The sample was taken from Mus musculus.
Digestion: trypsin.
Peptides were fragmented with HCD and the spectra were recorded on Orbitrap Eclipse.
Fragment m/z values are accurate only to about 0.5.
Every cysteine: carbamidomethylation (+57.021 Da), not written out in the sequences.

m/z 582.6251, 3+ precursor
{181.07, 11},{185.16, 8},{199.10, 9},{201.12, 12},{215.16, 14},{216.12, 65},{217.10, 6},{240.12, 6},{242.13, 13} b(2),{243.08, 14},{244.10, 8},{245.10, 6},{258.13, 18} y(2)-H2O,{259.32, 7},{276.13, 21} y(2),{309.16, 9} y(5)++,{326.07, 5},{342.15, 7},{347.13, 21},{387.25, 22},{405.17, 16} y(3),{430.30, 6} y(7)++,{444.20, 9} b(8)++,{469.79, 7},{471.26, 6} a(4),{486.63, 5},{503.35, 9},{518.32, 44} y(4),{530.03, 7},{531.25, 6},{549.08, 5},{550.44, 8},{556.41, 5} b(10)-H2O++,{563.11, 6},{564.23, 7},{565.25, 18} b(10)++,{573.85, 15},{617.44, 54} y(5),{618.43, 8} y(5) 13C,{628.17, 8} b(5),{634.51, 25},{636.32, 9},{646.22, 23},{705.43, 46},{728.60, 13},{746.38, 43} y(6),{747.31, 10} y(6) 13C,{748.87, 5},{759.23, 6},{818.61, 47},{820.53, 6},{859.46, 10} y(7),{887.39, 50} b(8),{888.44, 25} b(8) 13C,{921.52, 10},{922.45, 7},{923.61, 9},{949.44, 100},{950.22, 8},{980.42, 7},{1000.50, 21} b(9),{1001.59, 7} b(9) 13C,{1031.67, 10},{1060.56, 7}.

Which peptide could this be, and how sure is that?
1. KLPCESGDLEVIEEK	almost certain

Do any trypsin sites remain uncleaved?
Yes, 1; the enzyme did not cut after K1.